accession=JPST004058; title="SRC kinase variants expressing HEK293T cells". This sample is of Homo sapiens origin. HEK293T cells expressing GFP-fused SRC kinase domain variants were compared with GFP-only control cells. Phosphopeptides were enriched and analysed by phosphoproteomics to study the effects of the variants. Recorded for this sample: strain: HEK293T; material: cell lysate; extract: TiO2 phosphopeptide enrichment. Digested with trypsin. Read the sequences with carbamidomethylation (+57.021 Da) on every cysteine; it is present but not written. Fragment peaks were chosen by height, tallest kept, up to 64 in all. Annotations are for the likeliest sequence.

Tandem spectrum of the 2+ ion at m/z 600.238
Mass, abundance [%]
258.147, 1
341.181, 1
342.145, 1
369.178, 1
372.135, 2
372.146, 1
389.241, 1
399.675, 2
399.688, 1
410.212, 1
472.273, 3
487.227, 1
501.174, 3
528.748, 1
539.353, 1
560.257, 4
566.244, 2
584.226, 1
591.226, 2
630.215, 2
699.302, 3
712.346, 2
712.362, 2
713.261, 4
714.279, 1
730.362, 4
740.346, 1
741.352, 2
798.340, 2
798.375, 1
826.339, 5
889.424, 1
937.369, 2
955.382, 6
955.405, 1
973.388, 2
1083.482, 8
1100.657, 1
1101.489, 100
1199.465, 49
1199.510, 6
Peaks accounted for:
- y3+ +IEK, 389.241
- y5+ +ET(ph), 699.302
- b2+ +Y(ph)K, 372.135
- b3+ +E, 501.174
- b4+ +E, 630.215
- y2-H2O+, 258.147
- y4-H3PO4+, 472.273
- y6-H3PO4+, 730.362
- b5-H3PO4+, 713.261
- b6-H3PO4+, 826.339
- b7-H3PO4+, 955.382
- precursor-H2O++, 591.226
- precursor+, 1199.465
First choice: Y(ph)KEET(ph)IEK, 0.99
Modifications: phosphorylation on Y1 and phosphorylation on T5; Calculated mass: 1198.4560 Da; Explained intensity: 36%; Bonds covered: 4 of 7; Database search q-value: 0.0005; Protein's organism: Homo sapiens; Residues the ladder does not order: Y1-K2, I6-K8